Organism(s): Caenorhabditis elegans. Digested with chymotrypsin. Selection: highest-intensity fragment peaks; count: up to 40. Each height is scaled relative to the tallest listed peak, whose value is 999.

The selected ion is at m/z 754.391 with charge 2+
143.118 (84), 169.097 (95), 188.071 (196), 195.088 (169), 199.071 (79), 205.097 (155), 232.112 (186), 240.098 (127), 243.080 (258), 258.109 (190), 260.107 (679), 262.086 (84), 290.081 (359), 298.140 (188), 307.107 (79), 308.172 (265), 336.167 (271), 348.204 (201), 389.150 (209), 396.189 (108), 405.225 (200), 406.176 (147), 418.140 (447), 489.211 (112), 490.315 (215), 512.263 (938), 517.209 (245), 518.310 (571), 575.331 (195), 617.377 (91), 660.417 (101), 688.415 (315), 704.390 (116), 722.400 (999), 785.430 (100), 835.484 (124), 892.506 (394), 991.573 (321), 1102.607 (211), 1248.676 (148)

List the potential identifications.
VC[+57.0215]EQVGLPIHGLW (prob. 99%)

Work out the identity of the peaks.
205.097 = y1; 512.263 = y4; 722.400 = y6; 835.484 = y7; 892.506 = y8; 991.573 = y9; 1248.676 = y11; 260.107 = b2; 389.150 = b3; 517.209 = b4; 1102.607 = y10-NH3; 232.112 = a2; 489.211 = a4; 195.088 = int HG; 240.098 = int EQ-H2O; 258.109 = int EQ; 262.086 = int C[+57.0215]E-CO; 290.081 = int C[+57.0215]E; 308.172 = int IHG; 348.204 = int PIH; 405.225 = int PIHG; 418.140 = int C[+57.0215]EQ; 518.310 = int PIHGL

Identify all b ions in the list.
b2, b3 and b4.

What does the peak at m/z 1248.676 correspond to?
m/z 1248.676, ion y11, the last 11 residues (EQVGLPIHGLW), charge 1+.

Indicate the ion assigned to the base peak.
The peak at m/z 722.400 is assigned to y6, which represents the last 6 residues (PIHGLW), charge 1+.